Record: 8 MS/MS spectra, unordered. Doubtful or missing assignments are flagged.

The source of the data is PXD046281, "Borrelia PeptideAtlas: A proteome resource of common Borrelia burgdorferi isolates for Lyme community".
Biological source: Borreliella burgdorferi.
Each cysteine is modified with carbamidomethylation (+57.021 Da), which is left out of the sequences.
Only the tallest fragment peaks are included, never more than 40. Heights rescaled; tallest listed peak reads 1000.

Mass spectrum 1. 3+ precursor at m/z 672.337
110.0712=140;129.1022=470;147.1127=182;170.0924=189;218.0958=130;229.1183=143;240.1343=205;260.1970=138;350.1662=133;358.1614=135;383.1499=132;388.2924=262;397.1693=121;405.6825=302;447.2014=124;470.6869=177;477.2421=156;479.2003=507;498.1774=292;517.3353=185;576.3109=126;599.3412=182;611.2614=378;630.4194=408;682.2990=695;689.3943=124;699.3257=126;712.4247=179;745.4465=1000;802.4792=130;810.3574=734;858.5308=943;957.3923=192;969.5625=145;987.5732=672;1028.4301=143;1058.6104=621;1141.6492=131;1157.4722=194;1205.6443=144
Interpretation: NMHDLAQM[Oxidation]AEIDLEKIK, almost certain
Chemical formula: C85H143N23O29S2 | Share of listed intensity explained: 85% | Order taken from the database: N1-H3
Ion assignments:
- Imm-H, 110.0712
- y1-H2O, 129.1022
- y1, 147.1127
- a2, 218.0958
- internal DL, 229.1183
- y2, 260.1970
- internal EID, 358.1614
- b3, 383.1499
- y3, 388.2924
- b7-NH3²⁺, 397.1693
- b7²⁺, 405.6825
- b8-NH3²⁺, 470.6869
- b8²⁺, 479.2003
- b4, 498.1774
- y4, 517.3353
- b5, 611.2614
- y5, 630.4194
- b6, 682.2990
- y6, 745.4465
- b7, 810.3574
- y7, 858.5308
- b8, 957.3923
- y8-H2O, 969.5625
- y8, 987.5732
- b9, 1028.4301
- y9, 1058.6104
- y10-CH4SO, 1141.6492
- b10, 1157.4722
- y10, 1205.6443

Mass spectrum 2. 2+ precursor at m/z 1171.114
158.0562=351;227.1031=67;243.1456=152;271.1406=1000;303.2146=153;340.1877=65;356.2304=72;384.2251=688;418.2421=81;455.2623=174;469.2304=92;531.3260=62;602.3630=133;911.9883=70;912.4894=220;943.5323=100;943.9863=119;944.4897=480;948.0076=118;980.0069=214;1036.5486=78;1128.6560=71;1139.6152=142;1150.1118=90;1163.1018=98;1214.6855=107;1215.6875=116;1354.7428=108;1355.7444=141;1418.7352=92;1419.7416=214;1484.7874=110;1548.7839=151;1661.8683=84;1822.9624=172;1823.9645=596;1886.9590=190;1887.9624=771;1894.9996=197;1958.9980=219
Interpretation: [Acetyl]-NIIAPELEGM[Oxidation]SALN[Deamidated]QVAIDRK, more likely than not; else [Acetyl]-NIIAPELEGM[Oxidation]SALNQ[Deamidated]VAIDRK, less likely
Ion assignments, taking the likeliest candidate:
- y2, 303.2146
- internal PEL, 340.1877
- y3, 418.2421
- internal PELE, 469.2304
- y4, 531.3260
- y5, 602.3630
- y18-CH4SO²⁺, 948.0076
- y18²⁺, 980.0069
- y19²⁺, 1036.5486
- y10, 1128.6560
- y11, 1215.6875
- y13-CH4SO, 1355.7444
- y13, 1419.7416
- y14-CH4SO, 1484.7874
- y14, 1548.7839
- y15, 1661.8683
- y17-CH4SO, 1823.9645
- y17, 1887.9624
- y18-CH4SO, 1894.9996
- y18, 1958.9980

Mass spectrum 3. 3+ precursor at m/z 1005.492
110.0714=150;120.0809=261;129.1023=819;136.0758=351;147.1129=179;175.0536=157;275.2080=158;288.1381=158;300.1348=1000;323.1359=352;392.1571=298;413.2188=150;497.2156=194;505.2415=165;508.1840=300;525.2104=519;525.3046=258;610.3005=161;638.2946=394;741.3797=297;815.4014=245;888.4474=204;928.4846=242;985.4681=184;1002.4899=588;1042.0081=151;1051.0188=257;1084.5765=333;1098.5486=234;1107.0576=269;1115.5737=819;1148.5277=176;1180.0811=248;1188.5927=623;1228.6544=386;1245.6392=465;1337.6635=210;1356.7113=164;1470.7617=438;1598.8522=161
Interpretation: [Gln->pyro-Glu]-QNPW[Oxidation]IYLNEEEKNQILNFSESYKK via the M+1 peak, almost certain
Chemical formula: C137H201N33O44 | Share of listed intensity explained: 79% | Order taken from the database: Q1-P3, L7-E11, S19-E20, S21-Y22
Ion assignments:
- Imm-F, 120.0809
- y1-H2O, 129.1023
- Imm-Y, 136.0758
- y1, 147.1129
- y2, 275.2080
- internal PW[Oxidation], 300.1348
- b3, 323.1359
- internal PW[Oxidation]I, 413.2188
- a4, 497.2156
- b4-NH3, 508.1840
- b4, 525.2104
- y4, 525.3046
- a5, 610.3005
- b5, 638.2946
- y6, 741.3797
- y7, 888.4474
- y8-NH3, 985.4681
- y8, 1002.4899
- y17-NH3²⁺, 1042.0081
- y9-NH3, 1098.5486
- y18²⁺, 1107.0576
- y9, 1115.5737
- y19-NH3²⁺, 1180.0811
- y19²⁺, 1188.5927
- y10, 1228.6544
- y21-NH3²⁺, 1337.6635
- y11, 1356.7113
- y12, 1470.7617
- y13, 1598.8522

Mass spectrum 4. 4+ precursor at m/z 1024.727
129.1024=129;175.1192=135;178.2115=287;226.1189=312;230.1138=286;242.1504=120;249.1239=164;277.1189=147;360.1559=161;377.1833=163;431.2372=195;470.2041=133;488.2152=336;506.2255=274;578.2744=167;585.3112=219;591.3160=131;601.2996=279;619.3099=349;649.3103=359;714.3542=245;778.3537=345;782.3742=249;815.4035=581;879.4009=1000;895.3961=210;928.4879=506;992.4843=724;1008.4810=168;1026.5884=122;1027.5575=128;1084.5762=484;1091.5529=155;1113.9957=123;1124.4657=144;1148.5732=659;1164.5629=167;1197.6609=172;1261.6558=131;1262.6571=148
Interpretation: unassigned

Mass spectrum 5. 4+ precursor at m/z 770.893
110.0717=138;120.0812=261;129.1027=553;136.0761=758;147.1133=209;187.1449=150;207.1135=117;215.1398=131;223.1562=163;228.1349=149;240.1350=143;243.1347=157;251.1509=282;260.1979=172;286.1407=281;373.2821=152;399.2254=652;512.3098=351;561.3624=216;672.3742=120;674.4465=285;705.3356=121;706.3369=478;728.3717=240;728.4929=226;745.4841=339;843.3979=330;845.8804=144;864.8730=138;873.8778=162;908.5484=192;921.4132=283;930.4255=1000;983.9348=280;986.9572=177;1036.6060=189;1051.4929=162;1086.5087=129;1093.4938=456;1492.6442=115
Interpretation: unidentified

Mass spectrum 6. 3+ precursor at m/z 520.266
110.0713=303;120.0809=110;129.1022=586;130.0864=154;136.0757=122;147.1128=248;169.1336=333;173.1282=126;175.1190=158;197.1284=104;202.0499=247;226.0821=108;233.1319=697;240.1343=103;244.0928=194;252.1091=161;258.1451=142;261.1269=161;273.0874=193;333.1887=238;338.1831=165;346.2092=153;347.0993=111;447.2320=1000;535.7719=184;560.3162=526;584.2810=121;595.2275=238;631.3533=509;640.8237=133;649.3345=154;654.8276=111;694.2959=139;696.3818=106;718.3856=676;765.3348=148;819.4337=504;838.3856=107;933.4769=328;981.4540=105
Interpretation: M[Oxidation]IINHNTSAINASR via the M+1 peak, almost certain
Chemical formula: C63H108N22O22S | Share of listed intensity explained: 61% | Order taken from the database: M1-I2, I3-N4, A12-S13
Ion assignments:
- Imm-H, 110.0713
- y1, 175.1190
- b2-CH4SO, 197.1284
- a2, 233.1319
- internal NH, 252.1091
- b2, 261.1269
- y3, 333.1887
- y4, 447.2320
- y10²⁺, 535.7719
- y5, 560.3162
- y11-NH3²⁺, 584.2810
- y6, 631.3533
- y12-NH3²⁺, 640.8237
- y12²⁺, 649.3345
- y7, 718.3856
- y8, 819.4337
- y9, 933.4769
- b9-NH3, 981.4540

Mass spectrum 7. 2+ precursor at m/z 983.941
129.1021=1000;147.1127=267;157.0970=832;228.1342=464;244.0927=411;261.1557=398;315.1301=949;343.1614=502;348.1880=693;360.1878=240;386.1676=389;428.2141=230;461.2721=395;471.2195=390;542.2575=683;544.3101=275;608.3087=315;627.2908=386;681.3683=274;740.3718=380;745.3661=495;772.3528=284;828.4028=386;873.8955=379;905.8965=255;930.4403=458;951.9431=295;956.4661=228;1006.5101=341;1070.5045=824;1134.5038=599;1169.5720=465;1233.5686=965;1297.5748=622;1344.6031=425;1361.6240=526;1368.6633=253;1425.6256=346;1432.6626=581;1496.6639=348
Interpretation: [Acetyl]-IADQ[Deamidated]AQYNQM[Oxidation]HM[Oxidation]LSNK, about even; else [Acetyl]-IADQAQYNQM[Oxidation]HM[Oxidation]LSNK via the M+1 peak, about even
Ion assignments, taking the likeliest candidate:
- y1-H2O, 129.1021
- y1, 147.1127
- y2, 261.1557
- y3, 348.1880
- y4, 461.2721
- y5-CH4SO, 544.3101
- y5, 608.3087
- y6-CH4SO, 681.3683
- y6, 745.3661
- y7-CH4SO, 828.4028
- parent-CH4SO²⁺, 951.9431
- y8-CH4SO, 956.4661
- y9-CH4SO, 1070.5045
- y9, 1134.5038
- y10-CH4SO, 1233.5686
- y10, 1297.5748
- y11-CH4SO, 1361.6240
- y11, 1425.6256
- y12-CH4SO, 1432.6626
- y12, 1496.6639

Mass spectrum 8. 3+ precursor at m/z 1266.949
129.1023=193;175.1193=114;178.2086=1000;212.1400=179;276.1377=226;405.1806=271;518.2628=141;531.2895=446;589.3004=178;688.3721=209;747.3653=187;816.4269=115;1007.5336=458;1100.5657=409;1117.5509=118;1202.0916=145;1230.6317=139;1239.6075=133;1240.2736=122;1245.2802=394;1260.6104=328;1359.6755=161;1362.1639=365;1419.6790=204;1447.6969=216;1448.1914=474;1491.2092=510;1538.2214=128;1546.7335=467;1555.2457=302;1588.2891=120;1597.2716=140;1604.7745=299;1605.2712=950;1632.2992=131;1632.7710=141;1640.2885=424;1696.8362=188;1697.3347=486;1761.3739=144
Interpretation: not identified